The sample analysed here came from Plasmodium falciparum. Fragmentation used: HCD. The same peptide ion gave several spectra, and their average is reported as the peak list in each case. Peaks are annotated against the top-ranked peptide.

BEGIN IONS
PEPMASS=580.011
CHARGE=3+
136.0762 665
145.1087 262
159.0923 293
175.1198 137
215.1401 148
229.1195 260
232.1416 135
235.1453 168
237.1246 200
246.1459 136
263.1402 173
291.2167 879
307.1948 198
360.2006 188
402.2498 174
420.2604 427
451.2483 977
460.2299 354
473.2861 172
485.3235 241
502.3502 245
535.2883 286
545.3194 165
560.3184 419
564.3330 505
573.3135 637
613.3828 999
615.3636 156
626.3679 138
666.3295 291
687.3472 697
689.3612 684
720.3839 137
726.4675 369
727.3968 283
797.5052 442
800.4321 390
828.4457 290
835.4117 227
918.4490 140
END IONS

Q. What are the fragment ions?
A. 291.2167 is y(1) +K[iTRAQ4plex], 451.2483 is y(2) +C[Carbamidomethyl], 564.3330 is y(3) +I, 727.3968 is y(4) +Y, 828.4457 is y(5) +T, 485.3235 is b(3) +[iTRAQ4plex]-ILN, 613.3828 is b(4) +Q, 726.4675 is b(5) +L, 797.5052 is b(6) +A, 215.1401 is int. IT, 136.0762 is Imm-Y, 145.1087 is whole tag

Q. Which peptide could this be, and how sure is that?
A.
1. [iTRAQ4plex]-ILNQLAITYIC[Carbamidomethyl]K[iTRAQ4plex]	very strong, 99%